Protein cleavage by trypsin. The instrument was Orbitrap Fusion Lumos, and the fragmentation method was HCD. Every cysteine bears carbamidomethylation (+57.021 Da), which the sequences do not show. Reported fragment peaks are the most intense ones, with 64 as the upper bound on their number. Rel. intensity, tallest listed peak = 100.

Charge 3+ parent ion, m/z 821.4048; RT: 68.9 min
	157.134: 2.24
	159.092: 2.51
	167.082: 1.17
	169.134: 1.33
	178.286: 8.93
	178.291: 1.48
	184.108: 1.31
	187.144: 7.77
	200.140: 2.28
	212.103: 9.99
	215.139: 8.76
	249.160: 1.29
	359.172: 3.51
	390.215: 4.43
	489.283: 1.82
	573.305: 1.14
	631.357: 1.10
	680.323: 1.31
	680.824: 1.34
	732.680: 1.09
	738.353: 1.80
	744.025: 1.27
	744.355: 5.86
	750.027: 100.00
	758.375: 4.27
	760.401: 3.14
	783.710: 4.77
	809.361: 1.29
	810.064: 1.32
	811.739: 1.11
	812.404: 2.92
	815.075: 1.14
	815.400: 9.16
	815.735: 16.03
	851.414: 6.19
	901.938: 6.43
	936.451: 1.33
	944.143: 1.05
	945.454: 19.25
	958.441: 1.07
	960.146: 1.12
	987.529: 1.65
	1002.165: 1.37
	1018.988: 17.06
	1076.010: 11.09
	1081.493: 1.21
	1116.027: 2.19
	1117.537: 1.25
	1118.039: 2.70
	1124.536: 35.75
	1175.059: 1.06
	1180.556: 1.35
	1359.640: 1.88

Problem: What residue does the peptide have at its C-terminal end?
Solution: Lysine [K].

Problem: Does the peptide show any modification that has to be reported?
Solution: No modifications to list.

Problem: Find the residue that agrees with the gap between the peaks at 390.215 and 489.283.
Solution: The gap amounts to 99.068; the matching residue is valine (V) at residue mass 99.068.

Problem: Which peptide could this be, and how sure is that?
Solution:
* LTPNFSTWRPCDQVEAAVGWK, 99%

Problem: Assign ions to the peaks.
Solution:
mz,ion
750.027,y19^3+
1124.536,y19^2+
945.454,y16^2+
1018.988,y17^2+
815.735,precursor-17^3+
1076.010,y18^2+
212.103,int. PN
815.400,precursor-18^3+
215.139,b2
187.144,a2
901.938,y15^2+
851.414,y14^2+
744.355,b7-17
783.710,y20^3+
390.215,y3
758.375,y13^2+
359.172,int. PNF
760.401,y7
159.092,imm. W
1116.027,y19-17^2+
1359.640,y12
489.283,y4
987.529,y9
680.824,b11^2+
936.451,y16-18^2+
680.323,y12^2+
184.108,int. PN-28
573.305,b5
631.357,y6
1175.059,y20^2+